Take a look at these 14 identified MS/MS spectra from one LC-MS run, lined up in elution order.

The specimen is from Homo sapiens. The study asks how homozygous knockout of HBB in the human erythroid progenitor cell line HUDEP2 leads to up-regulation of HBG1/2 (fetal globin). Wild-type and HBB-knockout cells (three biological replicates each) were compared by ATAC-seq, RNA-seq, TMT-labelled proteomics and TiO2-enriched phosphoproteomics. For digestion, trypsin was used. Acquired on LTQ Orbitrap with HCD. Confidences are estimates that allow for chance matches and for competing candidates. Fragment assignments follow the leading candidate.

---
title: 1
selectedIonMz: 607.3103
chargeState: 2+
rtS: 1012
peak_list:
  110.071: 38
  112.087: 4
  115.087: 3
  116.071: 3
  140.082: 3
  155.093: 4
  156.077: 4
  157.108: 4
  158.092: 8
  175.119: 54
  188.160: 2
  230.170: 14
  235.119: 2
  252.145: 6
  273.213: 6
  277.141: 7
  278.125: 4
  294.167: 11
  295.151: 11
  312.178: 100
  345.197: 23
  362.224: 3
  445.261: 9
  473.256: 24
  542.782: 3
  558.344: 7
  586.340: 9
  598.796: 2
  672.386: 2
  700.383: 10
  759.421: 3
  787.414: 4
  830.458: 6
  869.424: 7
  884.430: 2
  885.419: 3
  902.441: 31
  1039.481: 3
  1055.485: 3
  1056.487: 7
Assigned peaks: y1 +R 175.12, y2 +H 312.18, y7 869.42, b1 +[TMT6plex]-D 345.20, b2 +Q 473.26, b3 +I 586.34, b4 +N 700.38, b5 +S 787.41, b6 +D 902.44, y1-H2O 157.11, y1-NH3 158.09, y2-H2O 294.17, y2-NH3 295.15, b6-H2O 884.43, b6-NH3 885.42, a2 445.26, a3 558.34, a4 672.39, a5 759.42, precursor-NH3 2+ 598.80, immonium H 110.07, immonium R-NH3 112.09, tag ion 230.17
Ranking:
- [TMT6plex]-DQINSDHR	0.99
Molecular formula: C46[13C]4H81N16[15N]O18
Calculated mass: 1212.6050 Da
Measured neutral mass: 1212.606 Da

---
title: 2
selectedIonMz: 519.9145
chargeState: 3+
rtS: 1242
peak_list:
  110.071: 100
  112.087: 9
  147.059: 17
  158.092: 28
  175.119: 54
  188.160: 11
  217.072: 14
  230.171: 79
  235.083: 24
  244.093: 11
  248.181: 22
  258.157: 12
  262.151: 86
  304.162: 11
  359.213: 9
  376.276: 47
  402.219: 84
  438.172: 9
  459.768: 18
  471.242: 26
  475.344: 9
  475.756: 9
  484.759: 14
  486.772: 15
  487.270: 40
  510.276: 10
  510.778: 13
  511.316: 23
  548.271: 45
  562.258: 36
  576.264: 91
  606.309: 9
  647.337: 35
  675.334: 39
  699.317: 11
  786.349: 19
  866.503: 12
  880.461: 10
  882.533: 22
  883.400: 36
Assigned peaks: y1 +R 175.12, y2 +S 262.15, y5 +GQD 562.26, y6 +H 699.32, y7 +S 786.35, y8 +P 883.40, b2 +[+229.1629]-GD 402.22, b3 +C[+71.0371] 576.26, b4 +V 675.33, y1-NH3 158.09, a3 548.27, a4 647.34, internal QD 244.09, internal HGQD 438.17, immonium H 110.07, immonium R-NH3 112.09, tag ion 230.17
Ranking:
- [+229.1629]-GDC[+71.0371]VPSHGQDSR	0.90
Measured neutral mass: 1556.722 Da

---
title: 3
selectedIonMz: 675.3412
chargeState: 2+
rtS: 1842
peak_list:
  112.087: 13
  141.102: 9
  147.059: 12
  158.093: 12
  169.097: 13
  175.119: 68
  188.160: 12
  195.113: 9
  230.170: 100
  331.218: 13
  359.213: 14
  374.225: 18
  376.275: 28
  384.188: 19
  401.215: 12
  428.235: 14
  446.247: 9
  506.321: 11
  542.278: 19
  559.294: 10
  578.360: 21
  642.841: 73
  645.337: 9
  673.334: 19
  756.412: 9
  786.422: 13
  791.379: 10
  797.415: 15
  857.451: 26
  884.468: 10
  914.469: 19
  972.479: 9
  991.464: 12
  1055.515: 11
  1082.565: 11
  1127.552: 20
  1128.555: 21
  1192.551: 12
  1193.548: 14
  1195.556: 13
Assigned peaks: y1 +R 175.12, y6 791.38, y8 +AE 991.46, b1 +[+229.1629]-E 359.21, b3 +AE 559.29, b4 +N 673.33, b5 +L 786.42, y1-NH3 158.09, a1 331.22, a4 645.34, immonium R-NH3 112.09, tag ion 230.17
Ranking:
- [+229.1629]-EAENLC[+71.0371]SQR	0.90
Measured neutral mass: 1348.668 Da

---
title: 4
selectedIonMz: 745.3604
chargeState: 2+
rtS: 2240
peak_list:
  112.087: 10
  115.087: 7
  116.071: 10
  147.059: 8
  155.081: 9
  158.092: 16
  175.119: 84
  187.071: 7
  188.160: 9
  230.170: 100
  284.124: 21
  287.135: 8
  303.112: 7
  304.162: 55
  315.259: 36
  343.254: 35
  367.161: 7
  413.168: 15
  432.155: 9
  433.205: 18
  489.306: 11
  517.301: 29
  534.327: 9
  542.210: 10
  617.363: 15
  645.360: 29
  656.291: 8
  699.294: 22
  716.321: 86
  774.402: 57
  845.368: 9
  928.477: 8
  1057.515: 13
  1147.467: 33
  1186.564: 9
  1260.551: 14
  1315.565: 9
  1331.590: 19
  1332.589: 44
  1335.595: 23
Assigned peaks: y1 +R 175.12, y2 +E 304.16, y3 +E 433.21, y6 +PGE 716.32, y7 +E 845.37, y9 +C[+71.0371]Q 1147.47, b1 +[+229.1629]-L 343.25, b2 +C[+71.0371] 517.30, b3 +Q 645.36, b4 +E 774.40, b6 +PG 928.48, b7 +E 1057.52, b8 +E 1186.56, y1-NH3 158.09, y2-NH3 287.14, y6-NH3 699.29, a1 315.26, a2 489.31, a3 617.36, internal PG 155.08, internal GE 187.07, internal EPG 284.12, internal C[+71.0371]Q 303.11, internal EPGE 413.17, internal C[+71.0371]QE 432.16, internal PGEEE 542.21, immonium R-NH3 112.09, tag ion 230.17
Ranking:
- [+229.1629]-LC[+71.0371]QEPGEEER	0.90
Measured neutral mass: 1488.706 Da

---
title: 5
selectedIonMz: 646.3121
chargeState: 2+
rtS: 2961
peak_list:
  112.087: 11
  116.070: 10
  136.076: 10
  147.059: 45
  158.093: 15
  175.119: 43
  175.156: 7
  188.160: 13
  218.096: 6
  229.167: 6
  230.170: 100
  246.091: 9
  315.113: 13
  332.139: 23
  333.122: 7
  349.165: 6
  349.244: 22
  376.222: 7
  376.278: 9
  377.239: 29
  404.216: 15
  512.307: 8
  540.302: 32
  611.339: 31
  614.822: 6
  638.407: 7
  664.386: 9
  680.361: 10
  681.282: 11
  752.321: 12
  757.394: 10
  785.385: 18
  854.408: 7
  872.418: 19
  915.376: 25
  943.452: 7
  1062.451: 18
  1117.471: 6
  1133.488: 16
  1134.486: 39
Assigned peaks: y1 +R 175.12, y2 +C[+71.0371] 349.17, y5 +C[+71.0371]SA 681.28, y6 +A 752.32, y7 +Y 915.38, b1 +[+229.1629]-F 377.24, b2 +Y 540.30, b3 +A 611.34, b4 +C[+71.0371] 785.39, b5 +S 872.42, b6 +A 943.45, y1-NH3 158.09, y2-NH3 332.14, b5-H2O 854.41, a1 349.24, a2 512.31, a4 757.39, internal AC[+71.0371]-CO 218.10, internal AC[+71.0371] 246.09, internal AC[+71.0371]S-H2O 315.11, internal AC[+71.0371]S 333.12, immonium R-NH3 112.09, immonium Y 136.08, tag ion 230.17
Ranking:
- [+229.1629]-FYAC[+71.0371]SAC[+71.0371]R	0.90
Measured neutral mass: 1290.610 Da

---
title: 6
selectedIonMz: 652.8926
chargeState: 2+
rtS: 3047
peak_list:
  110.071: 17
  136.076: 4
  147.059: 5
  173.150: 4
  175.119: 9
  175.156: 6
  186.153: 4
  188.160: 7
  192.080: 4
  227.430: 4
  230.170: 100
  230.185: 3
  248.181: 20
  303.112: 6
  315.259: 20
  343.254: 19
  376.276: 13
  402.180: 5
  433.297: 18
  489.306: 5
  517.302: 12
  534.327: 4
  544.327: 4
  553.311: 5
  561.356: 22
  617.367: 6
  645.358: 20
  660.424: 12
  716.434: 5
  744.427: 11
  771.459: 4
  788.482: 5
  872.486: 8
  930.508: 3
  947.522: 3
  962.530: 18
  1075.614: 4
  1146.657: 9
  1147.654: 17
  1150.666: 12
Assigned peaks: y1 +K[+229.1629] 376.28, y2 +G 433.30, y3 +Q 561.36, y4 +V 660.42, y5 +Q 788.48, y6 +C[+71.0371] 962.53, b1 +[+229.1629]-I 343.25, b2 +C[+71.0371] 517.30, b3 +Q 645.36, b4 +V 744.43, b5 +Q 872.49, y3-NH3 544.33, y5-NH3 771.46, a1 315.26, a2 489.31, a3 617.37, a4 716.43, internal C[+71.0371]Q 303.11, internal C[+71.0371]QV 402.18, tag ion 230.17
Ranking:
- [+229.1629]-IC[+71.0371]QVQGK[+229.1629]	0.90
Measured neutral mass: 1303.771 Da

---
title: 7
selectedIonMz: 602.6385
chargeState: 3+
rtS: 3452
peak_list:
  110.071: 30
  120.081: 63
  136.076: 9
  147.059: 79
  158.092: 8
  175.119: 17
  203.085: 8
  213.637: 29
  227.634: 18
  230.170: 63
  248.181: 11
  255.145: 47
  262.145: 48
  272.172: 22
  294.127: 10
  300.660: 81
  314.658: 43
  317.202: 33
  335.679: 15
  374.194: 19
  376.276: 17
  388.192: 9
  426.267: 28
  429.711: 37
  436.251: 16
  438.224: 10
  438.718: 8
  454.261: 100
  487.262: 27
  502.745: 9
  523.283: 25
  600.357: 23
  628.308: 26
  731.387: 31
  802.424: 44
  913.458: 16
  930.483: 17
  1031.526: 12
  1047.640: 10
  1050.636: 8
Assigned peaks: y1 +R 175.12, y2 +P 272.17, y4 +SQ 487.26, y6 +ML 731.39, y7 +A 802.42, y8 +Q 930.48, y9 +T 1031.53, b1 +[+229.1629]-S 317.20, b2 +H 454.26, b2 2+ 227.63, b3 +C[+71.0371] 628.31, b3 2+ 314.66, b4 2+ +F 388.19, b5 2+ +T 438.72, b6 2+ +Q 502.75, y1-NH3 158.09, y2-NH3 255.15, y8-NH3 913.46, b2-H2O 436.25, b5-H2O 2+ 429.71, a2 426.27, internal AM 203.09, immonium H 110.07, immonium F 120.08, tag ion 230.17
Ranking:
- [+229.1629]-SHC[+71.0371]FTQAMLSQPR	0.90
Measured neutral mass: 1804.894 Da

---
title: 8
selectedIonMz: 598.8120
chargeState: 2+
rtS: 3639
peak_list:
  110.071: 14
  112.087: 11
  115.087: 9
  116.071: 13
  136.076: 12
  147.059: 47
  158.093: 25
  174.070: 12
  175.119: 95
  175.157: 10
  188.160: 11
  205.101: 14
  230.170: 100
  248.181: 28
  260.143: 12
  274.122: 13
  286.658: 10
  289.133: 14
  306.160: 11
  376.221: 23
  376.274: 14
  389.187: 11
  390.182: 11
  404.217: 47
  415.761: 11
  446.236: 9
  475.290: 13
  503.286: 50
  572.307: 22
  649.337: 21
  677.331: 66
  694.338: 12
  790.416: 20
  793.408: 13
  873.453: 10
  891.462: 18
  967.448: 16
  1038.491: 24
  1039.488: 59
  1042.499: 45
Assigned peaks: y1 +R 175.12, y2 +M 306.16, y5 +C[+71.0371]IT 694.34, y6 +V 793.41, b1 +[+229.1629]-C[+71.0371] 404.22, b2 +V 503.29, b3 +C[+71.0371] 677.33, b4 +I 790.42, b5 +T 891.46, y1-NH3 158.09, y2-NH3 289.13, y3-NH3 390.18, b5-H2O 873.45, a1 376.22, a2 475.29, a3 649.34, internal VC[+71.0371] 274.12, internal C[+71.0371]IT 389.19, immonium R-NH3 112.09, tag ion 230.17
Ranking:
- [+229.1629]-C[+71.0371]VC[+71.0371]ITMR	0.90
Measured neutral mass: 1195.609 Da

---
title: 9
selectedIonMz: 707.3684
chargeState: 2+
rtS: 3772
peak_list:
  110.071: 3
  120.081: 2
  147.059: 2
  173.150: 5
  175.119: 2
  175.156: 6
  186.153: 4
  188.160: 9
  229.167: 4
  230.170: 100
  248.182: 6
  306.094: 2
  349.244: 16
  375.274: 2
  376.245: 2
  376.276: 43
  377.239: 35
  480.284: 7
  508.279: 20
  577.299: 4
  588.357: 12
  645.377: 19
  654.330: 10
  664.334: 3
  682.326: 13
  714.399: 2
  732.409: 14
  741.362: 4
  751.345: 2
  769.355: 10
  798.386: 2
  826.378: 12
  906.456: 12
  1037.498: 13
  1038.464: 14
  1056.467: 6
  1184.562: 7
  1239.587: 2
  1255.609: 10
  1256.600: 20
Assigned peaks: y1 +K[+229.1629] 376.28, y3 +PD 588.36, y4 +G 645.38, y5 +S 732.41, y6 +C[+71.0371] 906.46, y7 +M 1037.50, b1 +[+229.1629]-F 377.24, b2 +M 508.28, b3 +C[+71.0371] 682.33, b4 +S 769.36, b5 +G 826.38, b7 +PD 1038.46, y5-H2O 714.40, b4-H2O 751.35, a1 349.24, a2 480.28, a3 654.33, a4 741.36, a5 798.39, internal MC[+71.0371] 306.09, immonium F 120.08, tag ion 230.17
Ranking:
- [+229.1629]-FMC[+71.0371]SGPDK[+229.1629]	0.90
Measured neutral mass: 1412.722 Da

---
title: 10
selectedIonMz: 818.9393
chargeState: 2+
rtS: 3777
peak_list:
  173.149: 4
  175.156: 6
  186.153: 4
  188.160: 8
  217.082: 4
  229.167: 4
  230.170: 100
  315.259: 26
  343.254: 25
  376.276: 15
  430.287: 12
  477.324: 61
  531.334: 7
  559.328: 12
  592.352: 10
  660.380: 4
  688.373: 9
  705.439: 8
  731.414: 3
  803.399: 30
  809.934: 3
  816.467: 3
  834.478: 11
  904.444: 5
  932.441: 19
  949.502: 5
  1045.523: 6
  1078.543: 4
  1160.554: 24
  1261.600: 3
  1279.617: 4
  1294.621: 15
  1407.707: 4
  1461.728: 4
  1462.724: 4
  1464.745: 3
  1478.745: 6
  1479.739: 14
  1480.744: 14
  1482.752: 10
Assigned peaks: y1 +K[TMT6plex] 376.28, y2 +T 477.32, y3 +D 592.35, y4 +L 705.44, y5 +E 834.48, y6 +D 949.50, y7 +E 1078.54, y9 +SE 1294.62, b1 +[TMT6plex]-I 343.25, b2 +S 430.29, b3 +E 559.33, b4 +E 688.37, b5 +D 803.40, b6 +E 932.44, b7 +L 1045.52, b8 +D 1160.55, b9 +T 1261.60, y5-H2O 816.47, a1 315.26, a3 531.33, a4 660.38, a6 904.44, precursor-H2O 2+ 809.93, internal SE 217.08, tag ion 230.17
Ranking:
- [TMT6plex]-ISEEDELDTK[TMT6plex]	0.99
Molecular formula: C64[13C]8H119N13[15N]2O27
Calculated mass: 1635.8609 Da
Measured neutral mass: 1635.864 Da

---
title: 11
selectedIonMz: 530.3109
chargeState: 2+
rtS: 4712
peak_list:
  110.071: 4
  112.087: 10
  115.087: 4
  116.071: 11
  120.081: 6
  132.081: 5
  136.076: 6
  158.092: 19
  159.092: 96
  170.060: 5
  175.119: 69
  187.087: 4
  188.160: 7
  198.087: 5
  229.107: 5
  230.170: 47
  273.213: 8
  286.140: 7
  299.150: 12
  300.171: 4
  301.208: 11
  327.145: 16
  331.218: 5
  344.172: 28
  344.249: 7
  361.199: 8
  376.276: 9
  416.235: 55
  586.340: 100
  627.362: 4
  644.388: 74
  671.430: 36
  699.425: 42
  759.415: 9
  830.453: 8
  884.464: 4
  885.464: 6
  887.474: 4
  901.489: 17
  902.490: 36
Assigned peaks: y1 +R 175.12, y2 +W 361.20, y5 +LGL 644.39, y6 +D 759.42, b1 +[TMT6plex]-A 301.21, b2 +D 416.24, b4 +LG 586.34, b5 +L 699.43, y1-NH3 158.09, y2-NH3 344.17, y5-NH3 627.36, a1 273.21, a5 671.43, internal DLG 286.14, internal LW 300.17, immonium R-NH3 112.09, immonium W 159.09, tag ion 230.17
Ranking:
- [TMT6plex]-ADLGLWR	0.95
Molecular formula: C46[13C]4H79N12[15N]O12
Calculated mass: 1058.6076 Da
Measured neutral mass: 1058.607 Da

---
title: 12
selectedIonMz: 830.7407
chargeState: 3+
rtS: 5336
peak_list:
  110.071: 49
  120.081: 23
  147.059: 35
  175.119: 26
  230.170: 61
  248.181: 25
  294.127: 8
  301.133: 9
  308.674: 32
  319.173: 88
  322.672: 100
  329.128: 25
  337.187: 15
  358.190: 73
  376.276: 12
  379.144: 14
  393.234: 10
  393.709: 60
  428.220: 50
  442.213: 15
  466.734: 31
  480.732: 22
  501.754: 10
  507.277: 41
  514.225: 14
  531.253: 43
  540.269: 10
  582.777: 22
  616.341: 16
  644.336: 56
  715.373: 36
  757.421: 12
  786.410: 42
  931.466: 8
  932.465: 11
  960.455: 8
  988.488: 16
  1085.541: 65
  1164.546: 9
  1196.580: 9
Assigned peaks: y1 +R 175.12, y3 +GS 319.17, y5 +PD 531.25, y7 +LL 757.42, y8 +C[+71.0371] 931.47, y9 +G 988.49, y10 +P 1085.54, b1 +[+229.1629]-Y 393.23, b2 +N 507.28, b3 +H 644.34, b3 2+ 322.67, b4 +A 715.37, b4 2+ 358.19, b5 +A 786.41, b5 2+ 393.71, b6 +C[+71.0371] 960.46, b6 2+ 480.73, b8 +FG 1164.55, b8 2+ 582.78, y5-NH3 514.23, y11-NH3 1196.58, a3 616.34, a6 932.47, internal PGC[+71.0371] 329.13, internal C[+71.0371]FG 379.14, internal PGC[+71.0371]L 442.21, immonium H 110.07, immonium F 120.08, tag ion 230.17
Ranking:
- [+229.1629]-YNHAAC[+71.0371]FGLQPGC[+71.0371]LLPDGSR	0.90
Measured neutral mass: 2489.200 Da

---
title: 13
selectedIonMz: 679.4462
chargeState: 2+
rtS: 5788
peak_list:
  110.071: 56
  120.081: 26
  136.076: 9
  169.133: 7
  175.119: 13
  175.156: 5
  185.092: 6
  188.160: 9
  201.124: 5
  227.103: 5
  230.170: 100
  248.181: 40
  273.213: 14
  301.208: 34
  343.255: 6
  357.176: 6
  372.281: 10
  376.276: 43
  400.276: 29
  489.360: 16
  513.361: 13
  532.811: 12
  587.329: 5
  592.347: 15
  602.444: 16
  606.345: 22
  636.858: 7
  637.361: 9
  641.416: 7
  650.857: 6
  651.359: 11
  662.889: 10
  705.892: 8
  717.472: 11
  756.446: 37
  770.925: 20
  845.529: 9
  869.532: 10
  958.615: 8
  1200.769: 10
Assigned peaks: y1 +K[TMT6plex] 376.28, y2 +I 489.36, y3 +I 602.44, y4 +D 717.47, y5 +Q 845.53, y6 +L 958.62, b1 +[TMT6plex]-A 301.21, b2 +V 400.28, b3 +L 513.36, b4 +Q 641.42, b5 +D 756.45, b6 +I 869.53, a1 273.21, a2 372.28, internal LQD 357.18, tag ion 230.17
Ranking:
- [TMT6plex]-AVLQDIIK[TMT6plex]	0.99
Molecular formula: C57[13C]8H114N12[15N]2O16
Calculated mass: 1356.8746 Da
Measured neutral mass: 1356.878 Da

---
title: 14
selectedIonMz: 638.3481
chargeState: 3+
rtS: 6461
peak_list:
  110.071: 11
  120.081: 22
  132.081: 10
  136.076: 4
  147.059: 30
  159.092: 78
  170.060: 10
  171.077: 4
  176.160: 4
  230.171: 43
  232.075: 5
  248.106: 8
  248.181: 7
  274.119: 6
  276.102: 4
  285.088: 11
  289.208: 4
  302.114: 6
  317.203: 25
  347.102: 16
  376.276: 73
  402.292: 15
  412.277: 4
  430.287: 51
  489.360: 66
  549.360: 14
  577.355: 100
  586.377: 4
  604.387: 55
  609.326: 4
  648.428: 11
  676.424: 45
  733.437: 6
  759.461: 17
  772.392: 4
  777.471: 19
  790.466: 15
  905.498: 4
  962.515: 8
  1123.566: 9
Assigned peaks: y1 +K[+229.1629] 376.28, y2 +L 489.36, y3 +D 604.39, y4 +W 790.47, y5 +D 905.50, y6 +G 962.52, b1 +[+229.1629]-S 317.20, b2 +I 430.29, b3 +F 577.36, b4 +V 676.42, b5 +T 777.47, b8 +C[+71.0371]GD 1123.57, y3-H2O 586.38, b2-H2O 412.28, b5-H2O 759.46, a1 289.21, a2 402.29, a3 549.36, a4 648.43, internal C[+71.0371]G 232.08, internal TC[+71.0371]-CO 248.11, internal DW-CO 274.12, internal TC[+71.0371] 276.10, internal DW 302.11, internal C[+71.0371]GD 347.10, immonium F 120.08, immonium W 159.09, tag ion 230.17
Ranking:
- [+229.1629]-SIFVTC[+71.0371]GDWDLK[+229.1629]	0.90
Measured neutral mass: 1912.022 Da